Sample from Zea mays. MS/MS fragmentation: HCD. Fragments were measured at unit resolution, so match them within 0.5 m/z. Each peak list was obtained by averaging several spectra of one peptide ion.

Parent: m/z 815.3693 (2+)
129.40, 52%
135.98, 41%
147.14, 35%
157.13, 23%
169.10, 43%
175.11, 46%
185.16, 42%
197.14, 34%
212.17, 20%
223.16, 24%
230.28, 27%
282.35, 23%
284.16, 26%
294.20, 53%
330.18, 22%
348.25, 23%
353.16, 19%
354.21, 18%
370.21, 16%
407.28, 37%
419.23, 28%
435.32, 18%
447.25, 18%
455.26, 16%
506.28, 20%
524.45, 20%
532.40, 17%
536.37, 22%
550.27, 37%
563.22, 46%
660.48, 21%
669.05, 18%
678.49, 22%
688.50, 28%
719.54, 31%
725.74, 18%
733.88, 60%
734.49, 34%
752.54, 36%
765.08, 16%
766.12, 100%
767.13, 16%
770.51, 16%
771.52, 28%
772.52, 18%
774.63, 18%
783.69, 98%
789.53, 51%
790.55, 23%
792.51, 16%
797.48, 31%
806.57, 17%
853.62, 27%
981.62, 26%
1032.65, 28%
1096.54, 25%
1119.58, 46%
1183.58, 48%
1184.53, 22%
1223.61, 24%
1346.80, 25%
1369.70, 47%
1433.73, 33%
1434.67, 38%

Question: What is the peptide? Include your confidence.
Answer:
1. VPSYSDQTSEEIM(ox)K (near certain, 99%)

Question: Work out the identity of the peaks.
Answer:
- imm Y, 135.98
- y1, 147.14
- a2, 169.10
- b2, 197.14
- b3, 284.16
- y2, 294.20
- y3, 407.28
- a4, 419.23
- b4, 447.25
- a5, 506.28
- y4, 536.37
- y6, 752.54
- y13++, 766.12
- parent-H2O++, 806.57
- y8, 981.62
- y9, 1096.54
- y10, 1183.58
- y10 isotope, 1184.53
- b11, 1223.61
- y12, 1433.73

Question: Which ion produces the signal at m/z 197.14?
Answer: m/z 197.14 is due to b2, that is, the first 2 residues (VP), charge 1+.

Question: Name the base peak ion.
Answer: What appears at m/z 766.12 is y13++, namely the last 13 residues (PSYSDQTSEEIMK), charge 2+.

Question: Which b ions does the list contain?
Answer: b2, b3, b4 and b11.

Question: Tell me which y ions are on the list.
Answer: y1, y2, y3, y4, y6, y8, y9, y10, y12 and y13.